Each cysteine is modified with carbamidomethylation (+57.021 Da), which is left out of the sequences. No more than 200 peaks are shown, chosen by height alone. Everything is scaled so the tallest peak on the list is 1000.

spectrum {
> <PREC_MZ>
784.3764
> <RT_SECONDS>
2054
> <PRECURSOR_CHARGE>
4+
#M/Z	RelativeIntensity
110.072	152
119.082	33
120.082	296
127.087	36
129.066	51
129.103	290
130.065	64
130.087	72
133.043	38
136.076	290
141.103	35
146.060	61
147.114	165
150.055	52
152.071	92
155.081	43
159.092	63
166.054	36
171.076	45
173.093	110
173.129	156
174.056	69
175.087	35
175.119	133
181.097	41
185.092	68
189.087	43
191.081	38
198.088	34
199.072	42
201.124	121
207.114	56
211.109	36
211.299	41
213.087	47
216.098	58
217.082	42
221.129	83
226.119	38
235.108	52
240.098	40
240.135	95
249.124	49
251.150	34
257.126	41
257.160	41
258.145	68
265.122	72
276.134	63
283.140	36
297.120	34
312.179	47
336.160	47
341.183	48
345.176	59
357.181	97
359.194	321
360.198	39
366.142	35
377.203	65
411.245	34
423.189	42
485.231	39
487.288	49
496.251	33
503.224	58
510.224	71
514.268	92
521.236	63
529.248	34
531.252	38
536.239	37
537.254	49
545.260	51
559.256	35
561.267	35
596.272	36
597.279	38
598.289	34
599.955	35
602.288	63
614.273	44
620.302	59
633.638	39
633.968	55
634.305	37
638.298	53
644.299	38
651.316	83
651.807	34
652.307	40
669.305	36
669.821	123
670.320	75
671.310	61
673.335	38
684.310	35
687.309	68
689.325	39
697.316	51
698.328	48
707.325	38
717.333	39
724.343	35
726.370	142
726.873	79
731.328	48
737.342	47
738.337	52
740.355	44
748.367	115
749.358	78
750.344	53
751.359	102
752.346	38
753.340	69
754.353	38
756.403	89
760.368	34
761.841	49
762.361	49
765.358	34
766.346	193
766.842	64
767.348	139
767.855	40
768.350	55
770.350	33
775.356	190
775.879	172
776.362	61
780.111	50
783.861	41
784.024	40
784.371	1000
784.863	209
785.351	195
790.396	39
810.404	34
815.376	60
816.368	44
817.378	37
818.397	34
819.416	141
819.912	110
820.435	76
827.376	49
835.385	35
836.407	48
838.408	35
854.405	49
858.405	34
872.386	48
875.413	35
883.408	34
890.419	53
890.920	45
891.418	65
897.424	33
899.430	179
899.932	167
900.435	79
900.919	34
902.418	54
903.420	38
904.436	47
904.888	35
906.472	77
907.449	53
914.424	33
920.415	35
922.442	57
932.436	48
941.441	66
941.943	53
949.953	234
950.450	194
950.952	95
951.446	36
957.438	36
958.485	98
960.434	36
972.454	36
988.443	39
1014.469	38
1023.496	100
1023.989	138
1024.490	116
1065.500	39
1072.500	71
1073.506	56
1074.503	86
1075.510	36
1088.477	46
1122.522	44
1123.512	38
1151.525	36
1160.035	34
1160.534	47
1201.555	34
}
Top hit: KETW[Oxidation]QQGNTFTCSVLHEGLHNHHTEK (prob. 65%)
Neutral mass: 3133.476 Da
Labelled peaks:
immonium H: 110.072
immonium F: 120.082
y1-H2O: 129.103
y1-NH3: 130.087
immonium C(cam): 133.043
y1: 147.114
immonium W: 159.092
b2-H2O: 240.135
y4-NH3++: 249.124
b2: 258.145
b5-H2O++: 336.160
b3-H2O: 341.183
b3: 359.194
b3 isotope: 360.198
y3: 377.203
y4-H2O: 496.251
y4: 514.268
b9-H2O++: 536.239
b9++: 545.260
b4: 561.267
y15+++: 599.955
y16+++: 633.638
y16+++ isotope: 633.968
y16+++ 2nd isotope: 634.305
y5: 651.316
b11++: 669.305
y11++: 669.821
y11++ isotope: 670.320
b5-H2O: 671.310
b5: 689.325
b18+++: 707.325
y12++: 726.370
y12++ isotope: 726.873
y25++++: 752.346
y19+++: 754.353
y6: 765.358
p-NH3++++: 780.111
p++++: 784.371
y14-H2O++: 810.404
y14++: 819.416
y14++ isotope: 819.912
b15-NH3++: 890.419
b15-NH3++ isotope: 890.920
b15-NH3++ 2nd isotope: 891.418
y15++: 899.430
y15++ isotope: 899.932
y15++ 2nd isotope: 900.435
y7: 902.418
y7 isotope: 903.420
y16-NH3++: 941.441
y16-NH3++ isotope: 941.943
y16++: 949.953
y16++ isotope: 950.450
y16++ 2nd isotope: 950.952
y16++ 3rd isotope: 951.446
b8: 988.443
y17-H2O++: 1014.469
y17++: 1023.496
y17++ isotope: 1023.989
y17++ 2nd isotope: 1024.490
y18-NH3++: 1065.500
y19-NH3++: 1122.522
y10: 1201.555

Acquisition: The analysed material came from Homo sapiens. Proteins were proteolysed with trypsin. Instrument: Q Exactive, HCD.